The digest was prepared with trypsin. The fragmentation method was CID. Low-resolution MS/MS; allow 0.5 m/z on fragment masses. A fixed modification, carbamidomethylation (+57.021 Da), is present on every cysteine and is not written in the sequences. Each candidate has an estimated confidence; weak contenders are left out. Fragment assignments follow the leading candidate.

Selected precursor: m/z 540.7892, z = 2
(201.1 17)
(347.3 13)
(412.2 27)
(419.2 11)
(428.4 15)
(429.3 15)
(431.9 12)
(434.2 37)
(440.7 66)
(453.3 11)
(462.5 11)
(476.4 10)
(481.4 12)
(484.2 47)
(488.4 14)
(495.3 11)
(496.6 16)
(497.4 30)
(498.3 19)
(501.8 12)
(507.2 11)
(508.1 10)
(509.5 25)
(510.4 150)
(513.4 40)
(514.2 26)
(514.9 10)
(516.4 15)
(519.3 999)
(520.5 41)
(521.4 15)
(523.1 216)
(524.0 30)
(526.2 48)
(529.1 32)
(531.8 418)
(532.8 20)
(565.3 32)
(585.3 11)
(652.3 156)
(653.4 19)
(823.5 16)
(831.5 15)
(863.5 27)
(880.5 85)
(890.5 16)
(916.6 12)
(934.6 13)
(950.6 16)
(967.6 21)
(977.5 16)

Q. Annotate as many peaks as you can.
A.
* 434.2 = y4
* 565.3 = y5
* 652.3 = y6
* 880.5 = y8
* 440.7 = y8^2+
* 967.6 = y9
* 484.2 = y9^2+
* 863.5 = y8-NH3
* 412.2 = b4-NH3
* 531.8 = prec-H2O^2+
* 653.4 = y6 M+1

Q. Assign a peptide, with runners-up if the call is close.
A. LSGK[+43.0058]SMSSIK - 0.90

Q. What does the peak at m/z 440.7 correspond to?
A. The signal at m/z 440.7 is annotated y8^2+: the last 8 residues (GKSMSSIK), charge 2+.

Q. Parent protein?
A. Bifunctional malic/malolactic enzyme (ytsJ, O34962), residues 177 to 186.

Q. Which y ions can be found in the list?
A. y4, y5, y6, y8 and y9.

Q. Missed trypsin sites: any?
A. No, none.